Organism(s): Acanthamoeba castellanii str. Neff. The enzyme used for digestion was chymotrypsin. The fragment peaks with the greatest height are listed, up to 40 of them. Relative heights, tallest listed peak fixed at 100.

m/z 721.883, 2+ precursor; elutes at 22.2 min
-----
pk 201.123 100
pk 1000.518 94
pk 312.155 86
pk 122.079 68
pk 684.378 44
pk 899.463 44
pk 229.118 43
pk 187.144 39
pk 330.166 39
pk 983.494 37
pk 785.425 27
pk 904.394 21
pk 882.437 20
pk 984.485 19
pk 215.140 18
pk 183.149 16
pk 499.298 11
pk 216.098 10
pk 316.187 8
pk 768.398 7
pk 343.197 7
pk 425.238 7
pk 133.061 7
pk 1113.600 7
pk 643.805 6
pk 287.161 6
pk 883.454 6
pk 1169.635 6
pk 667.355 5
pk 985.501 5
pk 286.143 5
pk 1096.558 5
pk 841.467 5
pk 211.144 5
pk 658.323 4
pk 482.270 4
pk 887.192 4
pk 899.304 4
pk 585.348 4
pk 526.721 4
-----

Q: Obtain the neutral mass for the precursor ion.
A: Computed: 1441.751 Da. Method: (m/z − 1.00728) × 2.

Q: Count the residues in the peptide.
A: 13 residues long.

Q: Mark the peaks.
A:
133.061 y1
183.149 int(PL-CO)
187.144 int(IT-CO)
201.123 a2
211.144 int(PL)
215.140 int(IT)
216.098 int(TN)
229.118 b2
312.155 b3-H2O
316.187 int(TIT)
330.166 b3
343.197 y3
425.238 b4-H2O
482.270 y4-NH3
499.298 y4
667.355 y6-NH3
684.378 y6
768.398 y7-NH3
785.425 y7
882.437 y8-NH3
899.463 y8
983.494 y9-NH3
1000.518 y9
1113.600 y10

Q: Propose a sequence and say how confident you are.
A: {"DITITNTGQRPLN": "secure, 99%"}

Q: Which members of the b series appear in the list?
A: b2 and b3.

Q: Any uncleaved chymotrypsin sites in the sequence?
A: 1; cleavage was missed after L12.

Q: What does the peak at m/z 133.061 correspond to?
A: The ion y1 gives the peak at m/z 133.061; it corresponds to the last residue (N), charge 1+.

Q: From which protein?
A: Carbohydrate binding domain cbm49 protein (ACA1_245650, L8GK98), residues 347 to 359 (other genes whose proteins hold it: 2).